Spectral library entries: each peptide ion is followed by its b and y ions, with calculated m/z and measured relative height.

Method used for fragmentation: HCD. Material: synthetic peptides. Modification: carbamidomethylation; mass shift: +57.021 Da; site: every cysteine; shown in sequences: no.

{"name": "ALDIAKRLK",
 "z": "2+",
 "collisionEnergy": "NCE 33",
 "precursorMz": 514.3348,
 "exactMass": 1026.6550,
 "data": [[147.113, 4, "y1"], [185.128, 32, "b2"], [260.197, 3, "y2"], [300.155, 62, "b3"], [308.219, 4, "y5^2"], [364.761, 20, "y6^2"], [384.740, 3, "b7^2"], [413.239, 2, "b4"], [416.298, 14, "y3"], [422.274, 39, "y7^2"], [478.816, 26, "y8^2"], [544.393, 29, "y4"], [615.430, 90, "y5"], [728.514, 43, "y6"], [768.473, 3, "b7"], [843.541, 100, "y7"], [881.557, 2, "b8"], [956.625, 3, "y8"]]}

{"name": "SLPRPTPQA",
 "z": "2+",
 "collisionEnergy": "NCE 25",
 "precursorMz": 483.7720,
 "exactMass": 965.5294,
 "data": [[201.123, 36, "b2"], [218.114, 1, "y2"], [315.166, 16, "y3"], [383.714, 54, "y7^2"], [439.248, 10, "b8^2"], [454.277, 5, "b4"], [513.267, 3, "y5"], [652.378, 25, "b6"], [669.368, 2, "y6"], [766.421, 100, "y7"], [877.489, 4, "b8"]]}

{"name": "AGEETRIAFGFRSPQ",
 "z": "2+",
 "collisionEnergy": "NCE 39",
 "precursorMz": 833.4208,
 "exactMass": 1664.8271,
 "data": [[129.066, 17, "b2"], [147.076, 30, "y1"], [244.129, 100, "y2"], [258.108, 25, "b3"], [331.161, 19, "y3"], [387.151, 11, "b4"], [487.262, 6, "y4"], [488.199, 4, "b5"], [589.825, 5, "y10^2"], [634.331, 6, "y5"], [640.349, 31, "y11^2"], [644.300, 24, "b6"], [668.344, 38, "b12^2"], [691.352, 26, "y6"], [704.870, 8, "y12^2"], [711.860, 7, "b13^2"], [757.384, 6, "b7"], [760.386, 8, "b14^2"], [769.392, 35, "y13^2"], [797.902, 1, "y14^2"], [828.421, 12, "b8"], [838.421, 27, "y7"], [909.458, 53, "y8"], [975.489, 12, "b9"], [1022.542, 33, "y9"], [1032.511, 21, "b10"], [1179.579, 11, "b11"], [1335.680, 1, "b12"]]}

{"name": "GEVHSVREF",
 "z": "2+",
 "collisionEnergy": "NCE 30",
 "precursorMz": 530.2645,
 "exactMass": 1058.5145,
 "data": [[166.086, 25, "y1"], [187.071, 25, "b2"], [286.140, 4, "b3"], [383.204, 4, "b7^2"], [387.698, 100, "y6^2"], [423.199, 20, "b4"], [437.233, 55, "y7^2"], [447.725, 11, "b8^2"], [451.230, 8, "y3"], [501.754, 2, "y8^2"], [510.231, 5, "b5"], [550.298, 16, "y4"], [609.299, 2, "b6"], [637.330, 84, "y5"], [774.389, 55, "y6"], [873.458, 11, "y7"]]}

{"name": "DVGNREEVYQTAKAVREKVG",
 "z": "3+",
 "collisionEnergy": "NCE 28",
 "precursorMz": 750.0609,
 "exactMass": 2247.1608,
 "data": [[675.380, 100, "y12^2"], [758.452, 50, "y7"], [886.547, 50, "y8"], [899.422, 50, "b8"]]}

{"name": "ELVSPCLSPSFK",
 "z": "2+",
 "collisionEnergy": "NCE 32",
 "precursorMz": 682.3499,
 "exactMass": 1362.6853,
 "data": [[147.113, 8, "y1"], [243.134, 76, "b2"], [294.181, 6, "y2"], [342.202, 13, "b3"], [381.213, 3, "y3"], [419.710, 4, "y7^2"], [429.234, 6, "b4"], [468.236, 74, "y8^2"], [478.266, 60, "y4"], [511.752, 14, "y9^2"], [565.298, 27, "y5"], [678.382, 20, "y6"], [838.413, 23, "y7"], [935.466, 100, "y8"], [1022.498, 74, "y9"], [1121.566, 23, "y10"]]}

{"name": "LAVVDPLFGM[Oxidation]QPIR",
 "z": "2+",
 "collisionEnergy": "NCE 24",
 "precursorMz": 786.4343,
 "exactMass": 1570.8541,
 "data": [[175.119, 5, "y1"], [185.128, 30, "b2"], [284.197, 64, "b3"], [383.265, 18, "b4"], [385.256, 10, "y3"], [498.292, 36, "b5"], [513.314, 4, "y4"], [537.792, 52, "y9^2"], [595.305, 16, "y10^2"], [644.840, 7, "y11^2"], [660.350, 3, "y5"], [694.374, 10, "y12^2"], [708.429, 5, "b7"], [717.371, 29, "y6"], [729.892, 3, "y13^2"], [855.497, 7, "b8"], [864.440, 19, "y7"], [977.524, 5, "y8"], [1059.554, 2, "b10"], [1074.576, 100, "y9"], [1187.613, 2, "b11"], [1189.603, 54, "y10"], [1288.672, 19, "y11"], [1387.740, 3, "y12"], [1397.750, 1, "b13"]]}

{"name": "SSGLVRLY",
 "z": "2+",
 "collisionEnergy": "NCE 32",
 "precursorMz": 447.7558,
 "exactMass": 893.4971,
 "data": [[175.071, 18, "b2"], [182.081, 6, "y1"], [232.093, 6, "b3"], [295.165, 3, "y2"], [332.213, 2, "y5^2"], [345.177, 2, "b4"], [451.266, 19, "y3"], [550.335, 62, "y4"], [600.346, 5, "b6"], [663.419, 19, "y5"], [713.430, 2, "b7"], [720.440, 100, "y6"], [807.472, 14, "y7"]]}

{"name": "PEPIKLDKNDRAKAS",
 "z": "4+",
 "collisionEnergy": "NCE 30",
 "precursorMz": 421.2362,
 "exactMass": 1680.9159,
 "data": [[106.050, 18, "y1"], [177.087, 6, "y2"], [227.103, 46, "b2"], [266.664, 5, "y5^2"], [305.182, 2, "y3"], [324.155, 6, "b3"], [373.204, 6, "y10^3"], [381.199, 3, "y7^2"], [397.226, 4, "b7^2"], [415.902, 8, "y11^3"], [436.242, 8, "b11^3"], [437.239, 6, "b4"], [445.246, 29, "y8^2"], [453.597, 8, "y12^3"], [485.947, 100, "y13^3"], [502.619, 2, "b13^3"], [502.760, 35, "y9^2"], [526.298, 2, "b14^3"], [528.962, 5, "y14^3"], [532.320, 7, "y5"], [559.302, 39, "y10^2"], [623.349, 81, "y11^2"], [647.347, 4, "y6"], [653.859, 3, "b11^2"], [679.891, 22, "y12^2"], [761.390, 9, "y7"], [889.485, 3, "y8"], [1004.512, 3, "y9"], [1117.596, 3, "y10"]]}

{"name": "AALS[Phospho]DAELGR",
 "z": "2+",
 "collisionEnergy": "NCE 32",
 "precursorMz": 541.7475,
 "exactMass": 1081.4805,
 "data": [[143.081, 49, "b2"], [175.119, 13, "y1"], [232.140, 38, "y2"], [256.166, 9, "b3"], [345.224, 54, "y3"], [470.710, 6, "y8^2"], [474.267, 56, "y4"], [506.229, 4, "y9^2"], [538.191, 4, "b5"], [545.304, 100, "y5"], [660.331, 57, "y6"], [827.329, 76, "y7"], [940.414, 3, "y8"]]}